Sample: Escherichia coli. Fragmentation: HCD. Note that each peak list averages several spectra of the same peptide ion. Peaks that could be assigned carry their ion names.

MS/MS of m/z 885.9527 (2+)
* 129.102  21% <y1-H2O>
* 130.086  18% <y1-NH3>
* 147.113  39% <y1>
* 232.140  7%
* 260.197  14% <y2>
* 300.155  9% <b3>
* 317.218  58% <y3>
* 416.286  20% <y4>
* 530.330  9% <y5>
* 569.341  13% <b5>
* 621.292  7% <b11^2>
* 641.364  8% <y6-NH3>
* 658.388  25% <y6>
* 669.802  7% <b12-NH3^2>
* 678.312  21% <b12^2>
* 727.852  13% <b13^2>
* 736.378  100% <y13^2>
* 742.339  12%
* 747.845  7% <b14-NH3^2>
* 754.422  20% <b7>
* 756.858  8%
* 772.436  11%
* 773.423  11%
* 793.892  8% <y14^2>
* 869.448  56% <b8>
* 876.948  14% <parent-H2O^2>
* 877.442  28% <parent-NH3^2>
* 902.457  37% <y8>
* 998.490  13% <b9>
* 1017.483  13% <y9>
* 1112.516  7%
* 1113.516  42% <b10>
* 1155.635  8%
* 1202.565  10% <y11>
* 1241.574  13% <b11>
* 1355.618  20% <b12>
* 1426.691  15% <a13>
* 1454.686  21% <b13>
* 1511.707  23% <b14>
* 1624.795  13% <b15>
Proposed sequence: LADLRGQN[Deamidated]EDQNVGIK
Assignment confidence: very high
Competing matches: none close
PTMs: deamidation on N8; Theoretical neutral mass: 1769.8908 Da; Bonds covered: 12 of 15; Stretches of unproven order: L1-A2, L4-R5, G6-Q7